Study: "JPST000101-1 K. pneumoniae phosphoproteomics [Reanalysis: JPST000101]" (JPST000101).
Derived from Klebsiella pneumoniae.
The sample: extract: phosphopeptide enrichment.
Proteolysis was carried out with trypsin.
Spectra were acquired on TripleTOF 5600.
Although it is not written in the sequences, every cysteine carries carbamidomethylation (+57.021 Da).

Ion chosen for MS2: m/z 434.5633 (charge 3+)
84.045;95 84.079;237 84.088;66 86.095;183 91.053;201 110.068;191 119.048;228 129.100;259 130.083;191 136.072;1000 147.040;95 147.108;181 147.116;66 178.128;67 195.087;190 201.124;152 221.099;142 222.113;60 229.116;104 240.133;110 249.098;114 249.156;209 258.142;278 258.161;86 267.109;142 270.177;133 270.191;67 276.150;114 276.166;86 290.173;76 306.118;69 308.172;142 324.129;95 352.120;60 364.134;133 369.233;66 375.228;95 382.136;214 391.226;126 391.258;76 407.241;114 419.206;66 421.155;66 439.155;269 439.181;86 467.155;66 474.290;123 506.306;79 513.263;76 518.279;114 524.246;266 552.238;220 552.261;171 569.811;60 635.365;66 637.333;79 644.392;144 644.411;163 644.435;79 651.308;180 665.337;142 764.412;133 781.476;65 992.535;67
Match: YLDEHGIVVEK (0.90)
Modified residues: none; Chemical formula: C59H92N14O19; Monoisotopic mass: 1300.6663 Da; Precursor error: +1.3 ppm; Explained intensity: 23%; Precursor neutral mass: 1300.668 Da; Order not fixed by the main ion series: D3-E4, G6-I7, E10-K11
Peak identities:
| m/z | ion |
|---|---|
| 276.150 | y2 +EK |
| 375.228 | y3 +V |
| 474.290 | y4 +V |
| 644.392 | y6 +GI |
| 391.226 | y7^2 +H |
| 513.263 | y9^2 +DE |
| 569.811 | y10^2 +L |
| 129.100 | y1-18 |
| 258.142 | y2-18 |
| 764.412 | y7-17 |
| 249.156 | a2 |
| 84.045 | E-18 immonium |
| 86.095 | L/I immonium |
| 110.068 | H immonium |